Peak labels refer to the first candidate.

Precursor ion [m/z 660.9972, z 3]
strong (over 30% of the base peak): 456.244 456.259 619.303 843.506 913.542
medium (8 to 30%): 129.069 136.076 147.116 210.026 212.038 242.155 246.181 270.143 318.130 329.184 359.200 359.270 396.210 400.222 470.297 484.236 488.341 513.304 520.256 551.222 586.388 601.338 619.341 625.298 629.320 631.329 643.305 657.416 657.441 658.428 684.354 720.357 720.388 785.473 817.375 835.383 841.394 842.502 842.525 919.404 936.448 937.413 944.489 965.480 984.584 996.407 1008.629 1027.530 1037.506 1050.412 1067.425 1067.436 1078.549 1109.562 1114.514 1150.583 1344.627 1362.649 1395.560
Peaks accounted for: 359.200 (y(3) +PSR); 456.259 (y(4) +P); 720.357 (y(6) +TY); 835.383 (y(7) +D); 936.448 (y(8) +T); 1037.506 (y(9) +T); 1150.583 (y(10) +L); 944.489 (b(9)); 1362.649 (b(13)); 817.375 (y(7)-H2O); 919.404 (y(8)-NH3); 270.143 (b(3)-H2O); 684.354 (b(7)-H2O); 1027.530 (b(10)-H2O); 1344.627 (b(13)-H2O); 318.130 (internal TTD); 136.076 (Imm-Y)
Peptide call: VSTAIETELTTDTYPPSR
Estimated probability: 0.90
Runners-up: n/a
Modifications: none; Molecular formula: C85H137N21O33; Matched intensity: 29%; Observed mass: 1979.970 Da

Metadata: Digestion enzyme: trypsin. Spectra from TripleTOF 5600.